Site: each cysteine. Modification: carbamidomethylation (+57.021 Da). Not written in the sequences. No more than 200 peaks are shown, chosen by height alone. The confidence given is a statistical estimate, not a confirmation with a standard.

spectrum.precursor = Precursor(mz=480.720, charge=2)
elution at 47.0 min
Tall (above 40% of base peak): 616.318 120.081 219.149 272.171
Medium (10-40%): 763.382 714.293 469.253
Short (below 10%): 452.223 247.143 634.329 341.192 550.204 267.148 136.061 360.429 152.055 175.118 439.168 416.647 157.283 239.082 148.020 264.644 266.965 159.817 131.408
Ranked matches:
1. VFFQS[+79.9663]PR (99%)
Modifications: phosphorylation on S5; Chemical formula: C42H62N11O13P; Monoisotopic mass: 959.4266 Da; Intensity explained: 86%; Backbone bonds with an ion: 4 of 6; Taxon: Homo sapiens; Neutral mass: 959.425 Da; Residues whose order the peaks leave open: V1-F2, F3-Q4
Peak labels:
m/z 120.081: imm F
m/z 175.118: y1
m/z 219.149: a2
m/z 247.143: b2
m/z 272.171: y2
m/z 341.192: y3-H3PO4
m/z 439.168: y3
m/z 469.253: y4-H3PO4
m/z 550.204: y4-NH3
m/z 616.318: y5-H3PO4
m/z 714.293: y5
m/z 763.382: y6-H3PO4

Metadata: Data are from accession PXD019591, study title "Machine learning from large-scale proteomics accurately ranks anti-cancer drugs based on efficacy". Sample: Homo sapiens. Experimental condition: material: cancer cell line. Digestion of the proteins employed trypsin. Spectrometer: Q Exactive Plus.